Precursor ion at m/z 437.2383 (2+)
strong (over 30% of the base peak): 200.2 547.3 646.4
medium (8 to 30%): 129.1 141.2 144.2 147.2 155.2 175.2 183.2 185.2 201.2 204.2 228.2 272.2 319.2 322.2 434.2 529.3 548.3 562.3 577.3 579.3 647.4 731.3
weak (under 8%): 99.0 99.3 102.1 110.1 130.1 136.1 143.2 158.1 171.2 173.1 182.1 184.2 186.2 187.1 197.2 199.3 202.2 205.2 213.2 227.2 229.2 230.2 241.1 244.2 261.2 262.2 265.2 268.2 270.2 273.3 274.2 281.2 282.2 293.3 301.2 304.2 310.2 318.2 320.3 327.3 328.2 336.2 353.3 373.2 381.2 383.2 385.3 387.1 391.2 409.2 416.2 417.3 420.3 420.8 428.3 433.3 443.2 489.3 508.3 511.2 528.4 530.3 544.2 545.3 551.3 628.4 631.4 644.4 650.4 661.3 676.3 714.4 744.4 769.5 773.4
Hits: {"NIVIDDGK": "99%"}
Formula: C37H64N10O14 | Monoisotopic mass: 872.4603 Da | Explained intensity: 47% | Cleavages seen: 6 of 7 | From protein: Dihydropyrimidinase (Nmar_0214, A9A2Y2) | Location: 22-29 | Protein's organism: Nitrosopumilus maritimus
Peak identities:
129.1 → y_1-H2O+
147.2 → y_1+
200.2 → a_2+
204.2 → y_2+
228.2 → b_2+
301.2 → y_3-H2O+
310.2 → b_3-NH3+
319.2 → y_3+
327.3 → b_3+
416.2 → y_4-H2O+
434.2 → y_4+
529.3 → y_5-H2O+
547.3 → y_5+
548.3 → y_5+ isotope
628.4 → y_6-H2O+
646.4 → y_6+
647.4 → y_6+ isotope

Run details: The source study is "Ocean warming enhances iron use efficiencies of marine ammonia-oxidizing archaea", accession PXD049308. The origin of the sample is Nitrosopumilus maritimus SCM1. Mid-exponential cells; proteins extracted by modified bead-beating method, trypsin digested; LC-MS/MS on Dionex nanoLC coupled to Thermo Orbitrap Fusion. Conditions of this sample: strain: SCM1; material: whole cells; medium: trace metal clean medium with 1 mM ammonia. Proteins were cut into peptides with trypsin. Instrument used: Orbitrap Fusion. Fragment masses are of low resolution, good to about 0.5 m/z.